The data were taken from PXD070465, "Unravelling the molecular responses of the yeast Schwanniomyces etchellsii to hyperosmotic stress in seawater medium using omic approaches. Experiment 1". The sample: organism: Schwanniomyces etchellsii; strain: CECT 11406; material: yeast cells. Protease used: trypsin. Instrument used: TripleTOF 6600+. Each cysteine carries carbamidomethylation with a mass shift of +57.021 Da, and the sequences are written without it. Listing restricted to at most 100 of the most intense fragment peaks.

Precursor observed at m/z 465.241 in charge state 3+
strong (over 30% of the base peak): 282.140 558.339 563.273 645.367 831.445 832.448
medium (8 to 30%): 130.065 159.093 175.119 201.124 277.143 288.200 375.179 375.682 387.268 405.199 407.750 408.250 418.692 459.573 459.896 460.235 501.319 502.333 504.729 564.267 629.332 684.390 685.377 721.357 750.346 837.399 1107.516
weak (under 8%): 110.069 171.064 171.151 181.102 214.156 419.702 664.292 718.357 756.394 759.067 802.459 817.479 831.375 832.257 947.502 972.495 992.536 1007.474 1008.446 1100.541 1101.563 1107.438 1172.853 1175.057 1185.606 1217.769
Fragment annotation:
175.119,y1
288.200,y2
387.268,y3
501.319,y4
558.339,y5
645.367,y6
831.445,y7
1100.541,y10
563.273,b5
282.140,b5^2
375.179,b6^2
418.692,b7^2
277.143,b2-NH3
459.573,prec-NH3^3
110.069,H immonium
159.093,W immonium
Rank 1: HRGPDWSGNVIR, probability 0.99
Backbone bonds with an ion: 8 of 11 | Neutral mass: 1392.701 Da